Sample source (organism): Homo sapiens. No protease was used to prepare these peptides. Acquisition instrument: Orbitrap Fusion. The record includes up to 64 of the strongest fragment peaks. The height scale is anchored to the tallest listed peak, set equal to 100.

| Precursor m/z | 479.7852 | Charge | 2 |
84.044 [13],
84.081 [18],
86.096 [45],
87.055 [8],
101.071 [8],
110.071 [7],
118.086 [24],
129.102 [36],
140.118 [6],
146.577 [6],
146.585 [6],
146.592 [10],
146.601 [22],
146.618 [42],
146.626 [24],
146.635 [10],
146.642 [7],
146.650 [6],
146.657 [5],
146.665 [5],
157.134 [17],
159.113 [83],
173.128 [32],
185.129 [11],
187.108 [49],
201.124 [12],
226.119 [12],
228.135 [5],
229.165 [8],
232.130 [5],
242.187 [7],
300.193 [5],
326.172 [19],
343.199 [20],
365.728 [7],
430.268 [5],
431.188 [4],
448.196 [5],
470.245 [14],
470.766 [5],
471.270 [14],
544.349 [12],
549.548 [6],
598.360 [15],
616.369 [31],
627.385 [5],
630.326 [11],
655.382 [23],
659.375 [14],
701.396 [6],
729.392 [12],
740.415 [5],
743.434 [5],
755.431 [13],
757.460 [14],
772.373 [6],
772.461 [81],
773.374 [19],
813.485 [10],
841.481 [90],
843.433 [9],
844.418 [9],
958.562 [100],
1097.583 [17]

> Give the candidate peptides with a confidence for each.
- SVLKSTPQV: fairly high, 95%

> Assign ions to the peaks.
- 118.09: y1 +V
- 343.20: y3 +PQ
- 659.38: y6 +KST
- 772.46: y7 +L
- 187.11: b2 +SV
- 300.19: b3 +L
- 616.37: b6 +KST
- 841.48: b8 +PQ
- 228.14: y2-H2O
- 326.17: y3-NH3
- 755.43: y7-NH3
- 598.36: b6-H2O
- 159.11: a2
- 813.49: a8
- 471.27: parent-NH3 2+
- 958.56: parent
- 226.12: int. PQ
- 242.19: int. LK
- 430.27: int. LKST
- 84.04: Q-NH3 immonium
- 84.08: K-NH3 immonium
- 86.10: L/I immonium
- 101.07: Q immonium

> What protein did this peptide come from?
Uridine-cytidine kinase-like 1 (UCKL1, Q9NWZ5), residues 325 to 333.